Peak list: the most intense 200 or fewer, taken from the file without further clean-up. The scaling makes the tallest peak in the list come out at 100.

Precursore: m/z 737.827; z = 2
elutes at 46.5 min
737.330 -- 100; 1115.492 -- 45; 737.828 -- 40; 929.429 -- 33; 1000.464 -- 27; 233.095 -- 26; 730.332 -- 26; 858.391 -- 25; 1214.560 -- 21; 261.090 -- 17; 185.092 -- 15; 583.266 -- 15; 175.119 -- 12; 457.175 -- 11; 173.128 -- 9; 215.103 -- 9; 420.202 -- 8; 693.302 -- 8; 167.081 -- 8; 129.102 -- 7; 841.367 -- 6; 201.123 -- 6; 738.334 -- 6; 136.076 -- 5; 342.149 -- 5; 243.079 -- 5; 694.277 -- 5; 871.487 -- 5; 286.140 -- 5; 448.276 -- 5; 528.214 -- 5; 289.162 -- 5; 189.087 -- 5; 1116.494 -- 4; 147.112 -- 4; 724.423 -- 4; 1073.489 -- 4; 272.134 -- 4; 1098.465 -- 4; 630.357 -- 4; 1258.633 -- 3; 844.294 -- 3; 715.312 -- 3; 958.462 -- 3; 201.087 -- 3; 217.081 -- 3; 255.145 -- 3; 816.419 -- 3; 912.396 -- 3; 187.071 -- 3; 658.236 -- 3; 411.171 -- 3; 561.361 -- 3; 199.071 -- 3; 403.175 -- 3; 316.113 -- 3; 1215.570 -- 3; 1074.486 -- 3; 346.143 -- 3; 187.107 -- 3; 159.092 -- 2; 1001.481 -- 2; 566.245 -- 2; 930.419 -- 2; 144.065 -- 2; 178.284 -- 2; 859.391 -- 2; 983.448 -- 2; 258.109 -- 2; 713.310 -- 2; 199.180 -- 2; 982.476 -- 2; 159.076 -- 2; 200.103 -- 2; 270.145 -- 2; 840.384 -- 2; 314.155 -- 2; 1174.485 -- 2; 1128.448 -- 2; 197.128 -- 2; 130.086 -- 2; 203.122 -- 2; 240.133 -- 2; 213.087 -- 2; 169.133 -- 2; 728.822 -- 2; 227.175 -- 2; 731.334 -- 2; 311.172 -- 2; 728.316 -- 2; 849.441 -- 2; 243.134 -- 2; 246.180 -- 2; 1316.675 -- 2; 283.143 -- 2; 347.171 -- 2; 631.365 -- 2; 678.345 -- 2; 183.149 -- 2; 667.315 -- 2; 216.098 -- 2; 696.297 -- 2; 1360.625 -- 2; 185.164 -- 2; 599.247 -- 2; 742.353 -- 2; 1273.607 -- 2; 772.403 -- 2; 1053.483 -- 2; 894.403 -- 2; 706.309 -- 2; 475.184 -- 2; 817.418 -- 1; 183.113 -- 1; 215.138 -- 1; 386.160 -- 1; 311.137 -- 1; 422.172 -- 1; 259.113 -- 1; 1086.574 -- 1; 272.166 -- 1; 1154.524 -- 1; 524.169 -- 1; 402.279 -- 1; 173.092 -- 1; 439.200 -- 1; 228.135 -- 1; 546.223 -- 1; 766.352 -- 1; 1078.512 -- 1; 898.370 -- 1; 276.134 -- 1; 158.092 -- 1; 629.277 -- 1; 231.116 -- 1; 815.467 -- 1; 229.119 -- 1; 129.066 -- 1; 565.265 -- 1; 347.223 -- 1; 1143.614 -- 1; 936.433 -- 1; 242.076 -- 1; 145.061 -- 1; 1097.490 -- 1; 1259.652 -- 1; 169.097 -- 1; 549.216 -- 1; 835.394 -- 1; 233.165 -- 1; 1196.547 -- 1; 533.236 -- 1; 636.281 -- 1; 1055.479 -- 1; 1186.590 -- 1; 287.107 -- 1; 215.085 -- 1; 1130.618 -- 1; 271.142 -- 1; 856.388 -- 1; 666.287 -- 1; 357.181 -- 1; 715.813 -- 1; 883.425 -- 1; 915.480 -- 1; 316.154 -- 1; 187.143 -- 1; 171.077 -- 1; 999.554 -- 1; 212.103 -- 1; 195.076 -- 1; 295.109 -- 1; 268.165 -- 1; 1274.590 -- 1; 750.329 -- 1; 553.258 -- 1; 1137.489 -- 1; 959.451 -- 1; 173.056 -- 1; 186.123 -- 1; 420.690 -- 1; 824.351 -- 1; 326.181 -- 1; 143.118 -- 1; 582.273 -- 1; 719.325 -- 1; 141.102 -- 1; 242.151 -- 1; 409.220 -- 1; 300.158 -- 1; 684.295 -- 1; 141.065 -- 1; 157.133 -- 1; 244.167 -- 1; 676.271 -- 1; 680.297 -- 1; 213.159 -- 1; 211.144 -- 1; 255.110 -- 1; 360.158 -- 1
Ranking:
* EMVDAAQFYMNR | 99%
Modifications: none | Chemical formula: C63H95N17O20S2 | Observed mass: 1473.639 Da | Order not shown by the fragments: E1-M2
What each peak is: 136.076 (imm Y); 158.092 (y1-NH3); 159.076 (int(DA-CO)); 175.119 (y1); 187.071 (int(DA)); 187.107 (int(VD-CO)); 200.103 (int(AQ)); 203.122 (int(MV-CO)); 215.103 (int(VD)); 231.116 (int(MV)); 233.095 (a2); 243.079 (b2-H2O); 258.109 (int(DAA)); 261.090 (b2); 271.142 (int(AAQ)); 272.134 (y2-NH3); 276.134 (int(QF)); 283.143 (int(FY-CO)); 286.140 (int(VDA)); 289.162 (y2); 295.109 (int(YM)); 311.137 (int(FY)); 342.149 (b3-H2O); 346.143 (int(MVD)); 347.171 (int(AQF)); 360.158 (b3); 403.175 (y3-NH3); 420.202 (y3); 439.200 (int(QFY)); 457.175 (b4-H2O); 475.184 (b4); 528.214 (b5-H2O); 546.223 (b5); 583.266 (y4); 599.247 (b6-H2O); 713.310 (y5-NH3); 728.822 (parent-H2O++); 730.332 (y5); 731.334 (y5 13C); 737.828 (parent++); 738.334 (parent++ 13C); 841.367 (y6-NH3); 858.391 (y6); 859.391 (y6 13C); 912.396 (y7-NH3); 929.429 (y7); 983.448 (y8-NH3); 1000.464 (y8); 1097.490 (y9-H2O); 1098.465 (y9-NH3); 1115.492 (y9); 1116.494 (y9 13C); 1196.547 (y10-H2O); 1214.560 (y10); 1215.570 (y10 13C)

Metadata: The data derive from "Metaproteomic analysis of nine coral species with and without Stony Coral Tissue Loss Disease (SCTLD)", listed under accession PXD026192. Conditions of this sample: organism: Dichocoenia stokesii; material: coral nubbin (tissue with skeleton). Peptides were produced with trypsin as the protease. Instrument for these spectra: Orbitrap Fusion Lumos.